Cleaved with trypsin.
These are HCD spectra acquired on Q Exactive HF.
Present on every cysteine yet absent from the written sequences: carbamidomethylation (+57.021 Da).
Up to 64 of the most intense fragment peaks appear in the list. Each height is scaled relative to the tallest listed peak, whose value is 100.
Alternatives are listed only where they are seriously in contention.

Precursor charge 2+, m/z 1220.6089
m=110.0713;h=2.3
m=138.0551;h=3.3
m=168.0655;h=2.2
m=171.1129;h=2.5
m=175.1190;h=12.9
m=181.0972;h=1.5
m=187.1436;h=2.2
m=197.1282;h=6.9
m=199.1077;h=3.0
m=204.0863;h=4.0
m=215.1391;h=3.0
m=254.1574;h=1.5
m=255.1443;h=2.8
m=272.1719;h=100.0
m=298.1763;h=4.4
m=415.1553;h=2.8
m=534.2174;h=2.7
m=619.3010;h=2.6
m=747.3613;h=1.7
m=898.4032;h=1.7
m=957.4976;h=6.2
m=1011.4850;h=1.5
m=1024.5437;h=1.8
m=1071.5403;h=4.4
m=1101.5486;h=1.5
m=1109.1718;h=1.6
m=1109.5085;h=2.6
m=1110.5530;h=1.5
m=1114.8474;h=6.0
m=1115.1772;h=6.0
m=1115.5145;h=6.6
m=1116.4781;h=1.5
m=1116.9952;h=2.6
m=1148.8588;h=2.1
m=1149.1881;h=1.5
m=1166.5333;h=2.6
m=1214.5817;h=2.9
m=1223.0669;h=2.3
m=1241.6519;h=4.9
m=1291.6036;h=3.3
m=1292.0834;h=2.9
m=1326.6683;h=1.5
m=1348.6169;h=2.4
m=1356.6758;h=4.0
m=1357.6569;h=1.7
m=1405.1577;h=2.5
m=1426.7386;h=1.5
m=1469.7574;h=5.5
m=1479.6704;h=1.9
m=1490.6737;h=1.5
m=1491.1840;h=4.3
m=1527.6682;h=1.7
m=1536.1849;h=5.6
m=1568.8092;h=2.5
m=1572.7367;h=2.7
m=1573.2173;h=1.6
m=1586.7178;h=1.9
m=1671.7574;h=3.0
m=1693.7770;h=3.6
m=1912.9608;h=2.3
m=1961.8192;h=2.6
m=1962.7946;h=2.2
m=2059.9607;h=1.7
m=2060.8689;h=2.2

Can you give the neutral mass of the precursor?
Take the m/z, subtract 1.00728, multiply what remains by 2, and you get 2439.203 Da.

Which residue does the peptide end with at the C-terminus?
Arginine (R).

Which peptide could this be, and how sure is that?
NANDITNEVLDGLNPIQTDVER 99%

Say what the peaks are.
y1 (175.1190); y5 (619.3010); y6 (747.3613); y8 (957.4976); y9 (1071.5403); y11 (1241.6519); y12 (1356.6758); y13 (1469.7574); y14 (1568.8092); y17 (1912.9608); b4 (415.1553)

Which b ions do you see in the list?
b4.

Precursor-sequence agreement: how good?
Since the calculated m/z is 1220.6012, the error works out to +6.3 ppm.

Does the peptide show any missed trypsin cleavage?
Zero.

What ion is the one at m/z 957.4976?
m/z 957.4976 is identified as y8, representing the last 8 residues (PIQTDVER), charge 1+.